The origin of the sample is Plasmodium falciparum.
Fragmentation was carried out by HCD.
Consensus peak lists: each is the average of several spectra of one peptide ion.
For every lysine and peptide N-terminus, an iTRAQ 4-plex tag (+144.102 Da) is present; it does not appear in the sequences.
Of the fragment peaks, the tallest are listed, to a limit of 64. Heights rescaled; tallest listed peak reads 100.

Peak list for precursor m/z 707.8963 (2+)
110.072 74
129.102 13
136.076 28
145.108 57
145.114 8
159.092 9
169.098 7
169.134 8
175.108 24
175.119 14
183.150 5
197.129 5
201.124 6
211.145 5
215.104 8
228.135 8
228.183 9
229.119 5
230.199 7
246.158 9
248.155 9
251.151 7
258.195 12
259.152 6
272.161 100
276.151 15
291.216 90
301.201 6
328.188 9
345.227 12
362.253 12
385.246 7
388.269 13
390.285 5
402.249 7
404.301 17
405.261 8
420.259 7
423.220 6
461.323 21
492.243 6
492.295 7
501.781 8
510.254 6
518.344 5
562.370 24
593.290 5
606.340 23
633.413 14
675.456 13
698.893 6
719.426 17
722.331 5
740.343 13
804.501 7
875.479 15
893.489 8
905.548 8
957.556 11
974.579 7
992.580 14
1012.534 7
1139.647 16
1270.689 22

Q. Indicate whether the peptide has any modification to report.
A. No modification to report.

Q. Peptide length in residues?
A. It has 10 residues.

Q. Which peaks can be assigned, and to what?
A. y1 +K 291.22 | y2 +L 404.30 | y3 +G 461.32 | y4 +T 562.37 | y5 +L 675.46 | y6 +E 804.50 | y7 +T 905.55 | y8 +S 992.58 | y9 +F 1139.65 | b1 +M 276.15 | b2 +F 423.22 | b3 +S 510.25 | b5 +TE 740.34 | b3-H2O 492.24 | b4-H2O 593.29 | b5-H2O 722.33 | a1 248.16 | p-H2O²⁺ 698.89 | internal LTG 272.16 | internal LTGL 385.25 | whole tag 145.11

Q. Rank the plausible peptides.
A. {"MFSTELTGLK": "99%"}